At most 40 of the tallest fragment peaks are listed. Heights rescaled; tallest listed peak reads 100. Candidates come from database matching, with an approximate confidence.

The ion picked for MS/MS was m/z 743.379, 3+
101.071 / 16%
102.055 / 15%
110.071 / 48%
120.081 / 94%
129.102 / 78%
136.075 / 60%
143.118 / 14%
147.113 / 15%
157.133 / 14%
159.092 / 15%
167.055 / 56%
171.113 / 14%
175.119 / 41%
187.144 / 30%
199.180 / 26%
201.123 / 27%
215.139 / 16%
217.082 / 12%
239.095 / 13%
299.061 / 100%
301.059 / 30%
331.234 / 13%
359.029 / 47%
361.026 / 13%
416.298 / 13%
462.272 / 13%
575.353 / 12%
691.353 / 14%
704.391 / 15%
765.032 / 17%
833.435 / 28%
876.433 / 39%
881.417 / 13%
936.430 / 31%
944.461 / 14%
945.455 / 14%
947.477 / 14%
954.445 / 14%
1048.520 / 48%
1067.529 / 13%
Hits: {"TDFKDFVTLLTANAC[Carbamidomethyl]DIRK": "very likely"}
Molecular formula: C98H158N26O31S
Calculated monoisotopic mass: 2227.1307 Da
Matched intensity: 32%
Backbone bonds with an ion: 9 of 18
Species: Mus musculus
Precursor neutral mass: 2227.115 Da
Ion assignments: immonium F 120.081, y1-18 129.102, y1 147.113, b2 217.082, y3 416.298, y5 691.353, y7 876.433, y8 947.477, b8 954.445, y9 1048.520, b9 1067.529

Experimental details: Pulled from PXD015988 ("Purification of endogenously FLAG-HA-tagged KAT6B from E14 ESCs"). Species of origin: Mus musculus. Sample details: strain: E14 embryonic stem cells; material: nuclear extract; genotype: endogenous N-terminal FLAG-HA-tagged Kat6b; treatment: FLAG affinity purification, bait KAT6B; extract: anti-FLAG pull-down eluate, in-gel trypsin digest. Protease: trypsin. Fragmentation was carried out by HCD, with Orbitrap Fusion Lumos as the instrument.